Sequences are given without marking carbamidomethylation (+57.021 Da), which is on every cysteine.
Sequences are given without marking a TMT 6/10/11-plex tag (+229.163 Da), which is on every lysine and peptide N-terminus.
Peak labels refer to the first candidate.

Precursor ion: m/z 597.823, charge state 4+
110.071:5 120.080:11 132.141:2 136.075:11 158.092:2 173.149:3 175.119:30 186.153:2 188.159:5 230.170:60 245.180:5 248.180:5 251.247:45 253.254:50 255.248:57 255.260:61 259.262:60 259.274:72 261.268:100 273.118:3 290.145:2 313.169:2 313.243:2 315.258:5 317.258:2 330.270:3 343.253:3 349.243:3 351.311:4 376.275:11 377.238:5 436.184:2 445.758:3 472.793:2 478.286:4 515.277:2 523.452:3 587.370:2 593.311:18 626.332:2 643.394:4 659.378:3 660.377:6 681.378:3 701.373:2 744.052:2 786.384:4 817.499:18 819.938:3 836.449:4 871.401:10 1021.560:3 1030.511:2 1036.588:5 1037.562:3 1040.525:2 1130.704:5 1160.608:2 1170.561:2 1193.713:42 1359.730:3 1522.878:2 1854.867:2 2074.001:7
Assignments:
imm(F)	120.080
imm(Y)	136.075
y1-17	158.092
y1	175.119
whole tag	230.170
y2-17	273.118
y2	290.145
a1	349.243
b1	377.238
b2	478.286
y7-17^2+	515.277
b3	593.311
b9^2+	786.384
y5	817.499
b5	871.401
y8	1160.608
Top hit: FTDYDKNNDGKLDR
Est. probability: 99%
Other possibilities: none
Formula: C96[13C]12H169N24[15N]3O33
Calculated monoisotopic mass: 2387.2690 Da
Share of listed intensity explained: 23%
Bond coverage: 8 of 13
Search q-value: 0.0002
Measured neutral mass: 2387.263 Da

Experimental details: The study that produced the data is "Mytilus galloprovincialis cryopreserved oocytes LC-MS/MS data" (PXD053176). Organism(s): Mytilus galloprovincialis. Protein cleavage by trypsin. Tandem mass spectra were obtained on LTQ Orbitrap Elite.